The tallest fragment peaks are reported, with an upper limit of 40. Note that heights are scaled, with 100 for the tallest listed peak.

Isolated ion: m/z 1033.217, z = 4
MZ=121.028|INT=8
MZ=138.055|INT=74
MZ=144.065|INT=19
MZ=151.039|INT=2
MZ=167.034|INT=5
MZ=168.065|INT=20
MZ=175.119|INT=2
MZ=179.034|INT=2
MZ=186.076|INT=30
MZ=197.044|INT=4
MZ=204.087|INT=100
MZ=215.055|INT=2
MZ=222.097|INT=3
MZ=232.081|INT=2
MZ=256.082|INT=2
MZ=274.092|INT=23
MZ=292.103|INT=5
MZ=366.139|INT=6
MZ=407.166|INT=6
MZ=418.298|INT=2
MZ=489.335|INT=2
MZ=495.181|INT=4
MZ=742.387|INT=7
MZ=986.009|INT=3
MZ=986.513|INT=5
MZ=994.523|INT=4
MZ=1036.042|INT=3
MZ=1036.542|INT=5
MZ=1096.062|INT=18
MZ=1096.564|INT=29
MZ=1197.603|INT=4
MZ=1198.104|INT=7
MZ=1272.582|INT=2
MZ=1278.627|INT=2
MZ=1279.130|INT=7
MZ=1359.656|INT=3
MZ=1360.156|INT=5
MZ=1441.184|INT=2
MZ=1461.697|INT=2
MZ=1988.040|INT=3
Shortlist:
#1 (+304.21)-LANLTQGEDQYYLR plus an N-glycan near 2142 Da; its composition is open - 0.90
Precursor neutral mass: 4128.839 Da
Ions assigned: 138.055 ox HexNAc fragment, 144.065 ox HexNAc fragment, 168.065 ox HexNAc-2H2O, 175.119 y1+, 186.076 ox HexNAc-H2O, 204.087 ox HexNAc, 274.092 ox NeuAc-H2O, 292.103 ox NeuAc, 366.139 ox HexHexNAc, 418.298 b1+, 489.335 b2+, 742.387 y5+, 994.523 Y0++, 1096.062 Y1++, 1096.564 Y1++ M+1, 1197.603 Y2++, 1198.104 Y2++ M+1, 1272.582 y10+, 1278.627 Y3++, 1359.656 Y4++, 1360.156 Y4++ M+1, 1988.040 Y0+

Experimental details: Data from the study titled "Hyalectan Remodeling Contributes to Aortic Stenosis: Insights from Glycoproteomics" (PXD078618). Sample source (organism): Homo sapiens. Conditions of this sample: material: aortic valve leaflet; extract: guanidine HCl extract, glycopeptide enriched (HILIC-Z); multiplexed groups: control valve, noncalcified and calcified regions of diseased valve, pooled reference. Proteins were digested with trypsin. Data were collected with HCD fragmentation on Orbitrap Ascend.